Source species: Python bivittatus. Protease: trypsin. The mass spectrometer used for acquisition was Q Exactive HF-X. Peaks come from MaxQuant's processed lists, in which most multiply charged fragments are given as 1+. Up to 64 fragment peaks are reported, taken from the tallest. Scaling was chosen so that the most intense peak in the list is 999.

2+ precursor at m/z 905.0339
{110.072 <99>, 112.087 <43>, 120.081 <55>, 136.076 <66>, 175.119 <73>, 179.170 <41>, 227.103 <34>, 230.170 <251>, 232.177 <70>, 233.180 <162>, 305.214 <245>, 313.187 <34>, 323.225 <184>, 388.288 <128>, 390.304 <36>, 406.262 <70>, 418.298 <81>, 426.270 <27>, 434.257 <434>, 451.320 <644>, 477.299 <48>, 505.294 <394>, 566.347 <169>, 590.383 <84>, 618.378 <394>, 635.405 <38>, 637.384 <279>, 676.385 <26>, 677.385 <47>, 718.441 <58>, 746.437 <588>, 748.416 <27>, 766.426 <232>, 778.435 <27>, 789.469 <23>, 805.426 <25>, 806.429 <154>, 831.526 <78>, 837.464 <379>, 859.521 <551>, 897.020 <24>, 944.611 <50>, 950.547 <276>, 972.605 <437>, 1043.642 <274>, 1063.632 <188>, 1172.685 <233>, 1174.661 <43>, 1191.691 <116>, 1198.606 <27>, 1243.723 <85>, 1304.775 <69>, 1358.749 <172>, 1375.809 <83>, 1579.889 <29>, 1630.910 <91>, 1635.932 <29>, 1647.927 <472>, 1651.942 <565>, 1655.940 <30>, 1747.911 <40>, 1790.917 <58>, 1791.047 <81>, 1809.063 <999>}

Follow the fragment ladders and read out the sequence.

Precursor: m/z 905.0339; charge: 2+; neutral mass: 1808.053 Da.

Here is the y series, read from the C-terminus and starting from water plus a proton (19.018):
y1 451.320: +432.302 = K(+304.21)
y2 566.347: +115.027 = D
y3 637.384: +71.037 = A
y4 766.426: +129.042 = E
y5 837.464: +71.038 = A
y6 950.547: +113.083 = L/I
y7 1063.632: +113.085 = L/I
y8 1191.691: +128.059 = Q
y9 1304.775: +113.084 = L/I
y10 1375.809: +71.034 = A
Subtracting the last y ion from MH+: 433.25 = E with the terminal +304.21

b-ion series, N-terminus onward, starting at 1.007 (a proton):
b1 434.257: +433.250 = E with the terminal +304.21
b2 505.294: +71.037 = A
b3 618.378: +113.084 = L/I
b4 746.437: +128.059 = Q
b5 859.521: +113.084 = L/I
b6 972.605: +113.084 = L/I
b7 1043.642: +71.037 = A
b8 1172.685: +129.043 = E
b9 1243.723: +71.038 = A
b10 1358.749: +115.026 = D
From the final b ion to the whole peptide (MH+ minus water): 432.30 = K(+304.21)

Result: (tmtpro)-EALQLLAEADK(tmtpro), 1808.054 Da (calculated). The ladders do not distinguish L from I.

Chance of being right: 99%
Peak labels:
305.214  whole tag
313.187  int. ALQ
406.262  a1
426.270  int. ALQL
434.257  b1
451.320  y1
477.299  a2
505.294  b2
566.347  y2
590.383  a3
618.378  b3
637.384  y3
718.441  a4
746.437  b4
748.416  y4-H2O
766.426  y4
831.526  a5
837.464  y5
859.521  b5
944.611  a6
950.547  y6
972.605  b6
1043.642  b7
1063.632  y7
1172.685  b8
1174.661  y8-NH3
1191.691  y8
1243.723  b9
1304.775  y9
1358.749  b10
1375.809  y10
1809.063  precursor